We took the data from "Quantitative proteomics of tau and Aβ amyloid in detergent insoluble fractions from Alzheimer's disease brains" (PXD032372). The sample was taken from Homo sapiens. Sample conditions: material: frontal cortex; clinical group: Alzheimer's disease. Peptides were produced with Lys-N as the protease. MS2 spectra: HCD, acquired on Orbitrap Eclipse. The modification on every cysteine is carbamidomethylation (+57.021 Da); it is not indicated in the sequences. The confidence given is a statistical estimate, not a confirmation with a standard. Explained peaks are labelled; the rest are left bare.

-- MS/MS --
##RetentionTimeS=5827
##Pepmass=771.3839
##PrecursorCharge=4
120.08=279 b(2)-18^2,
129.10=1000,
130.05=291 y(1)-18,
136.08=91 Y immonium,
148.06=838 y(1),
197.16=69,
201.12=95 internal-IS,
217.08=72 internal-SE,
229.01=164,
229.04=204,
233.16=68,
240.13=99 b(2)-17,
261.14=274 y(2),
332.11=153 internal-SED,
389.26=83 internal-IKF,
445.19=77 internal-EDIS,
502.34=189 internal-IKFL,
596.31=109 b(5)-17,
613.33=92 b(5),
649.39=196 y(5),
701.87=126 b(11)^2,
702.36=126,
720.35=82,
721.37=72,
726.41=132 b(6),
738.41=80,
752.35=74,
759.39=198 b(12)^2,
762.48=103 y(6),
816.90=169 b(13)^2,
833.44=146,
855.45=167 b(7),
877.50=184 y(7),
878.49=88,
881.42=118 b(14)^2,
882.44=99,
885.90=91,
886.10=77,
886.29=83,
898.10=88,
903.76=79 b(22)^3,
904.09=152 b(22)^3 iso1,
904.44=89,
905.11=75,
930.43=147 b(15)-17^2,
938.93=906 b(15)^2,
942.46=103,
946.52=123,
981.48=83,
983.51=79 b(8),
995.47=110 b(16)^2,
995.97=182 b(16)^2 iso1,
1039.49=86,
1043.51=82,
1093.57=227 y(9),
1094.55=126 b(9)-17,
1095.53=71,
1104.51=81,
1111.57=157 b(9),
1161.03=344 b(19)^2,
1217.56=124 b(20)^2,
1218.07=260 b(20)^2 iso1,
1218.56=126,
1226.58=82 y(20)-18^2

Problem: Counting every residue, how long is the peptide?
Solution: A total of 25 residues.

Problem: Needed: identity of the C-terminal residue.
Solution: That is glutamate (E).

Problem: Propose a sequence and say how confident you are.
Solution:
  KQLENLEQQKYDDEDISEDIKFLLE [99%]

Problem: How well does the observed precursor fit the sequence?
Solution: The deviation from the calculated m/z of 771.3830 is +1.1 ppm.

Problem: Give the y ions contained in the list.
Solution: y1, y2, y5, y6, y7 and y9.

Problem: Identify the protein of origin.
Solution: V-type proton ATPase subunit H (ATP6V1H, Q9UI12), residues 316 to 340.

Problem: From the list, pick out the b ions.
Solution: b5, b6, b7, b8, b9, b11, b12, b13, b14, b15, b16, b19, b20 and b22.